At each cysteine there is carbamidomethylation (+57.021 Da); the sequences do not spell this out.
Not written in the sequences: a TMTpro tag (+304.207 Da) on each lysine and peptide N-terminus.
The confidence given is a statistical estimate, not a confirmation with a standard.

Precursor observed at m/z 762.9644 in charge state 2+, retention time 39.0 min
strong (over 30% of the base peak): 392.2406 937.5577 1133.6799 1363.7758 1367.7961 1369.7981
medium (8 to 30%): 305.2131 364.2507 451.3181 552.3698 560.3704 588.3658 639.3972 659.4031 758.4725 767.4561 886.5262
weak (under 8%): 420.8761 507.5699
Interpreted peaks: {"y(1)": 451.3181, "y(2)": 552.3698, "y(3)": 639.3972, "y(4)": 767.4561, "y(6)": 937.5577, "y(8)": 1133.6799, "b(1)": 392.2406, "b(3)": 588.3658, "b(4)": 659.4031, "b(5)": 758.4725, "b(6)": 886.5262, "a(1)": 364.2507, "a(3)": 560.3704, "whole tag": 305.2131}
Top candidate: SPVAVQSTK
Probability: 0.99
Theoretical neutral mass: 1523.9168 Da | Backbone bonds with an ion: 7 of 8 | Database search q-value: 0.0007 | Protein: Delta(3,5)-Delta(2,4)-dienoyl-CoA isomerase, mitochondrial (ECH1, Q13011) | Position in protein: 268-276 | Neutral mass: 1523.914 Da | Order taken from the database: P2-V3

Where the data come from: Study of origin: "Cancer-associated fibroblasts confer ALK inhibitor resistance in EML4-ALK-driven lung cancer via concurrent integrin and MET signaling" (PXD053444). This one is from Homo sapiens. Conditions of this sample: run type: fraction series; extract: whole proteome (no phospho-enrichment); tmt channels: vehicle (DMSO) or ALK inhibitor (AL1), monoculture or coculture with fibroblasts, 4 replicates each; fraction: 17. Digested with trypsin. Spectrometer: Q Exactive.